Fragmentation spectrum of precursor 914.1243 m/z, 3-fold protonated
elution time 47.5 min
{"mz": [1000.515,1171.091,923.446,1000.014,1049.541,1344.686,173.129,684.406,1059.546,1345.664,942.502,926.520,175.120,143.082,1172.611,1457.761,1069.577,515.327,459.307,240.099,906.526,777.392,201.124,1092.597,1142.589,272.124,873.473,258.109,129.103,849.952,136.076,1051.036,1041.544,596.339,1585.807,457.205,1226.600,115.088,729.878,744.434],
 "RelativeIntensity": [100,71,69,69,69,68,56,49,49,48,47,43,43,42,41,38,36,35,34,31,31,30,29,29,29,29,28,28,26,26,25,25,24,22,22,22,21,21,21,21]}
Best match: AAEQGWVDGQLQLGSMYYNGIGVKR
Estimated confidence: near certain
Formula: C121H186N34O37S
Intensity explained: 58%
Protein match: Protein sel-1 homolog 1 (SEL1L, Q9UBV2)
Position in protein: 477-501
Neutral mass: 2739.351 Da
Peak annotations: 115.09 is a2; 136.08 is immonium Y; 143.08 is b2; 175.12 is y1; 240.10 is int EQ-H2O; 258.11 is int EQ; 272.12 is b3; 457.21 is b5; 459.31 is y4; 849.95 is y15²⁺; 906.53 is y8; 942.50 is y17²⁺; 1000.01 is y18²⁺; 1000.52 is y18²⁺+i; 1049.54 is y19²⁺; 1069.58 is y9; 1142.59 is y20²⁺; 1171.09 is y21²⁺; 1226.60 is y22-NH3²⁺; 1344.69 is y12; 1457.76 is y13; 1585.81 is y14

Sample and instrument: Material from Homo sapiens was analysed. Protein cleavage by trypsin. Fragmentation type: HCD.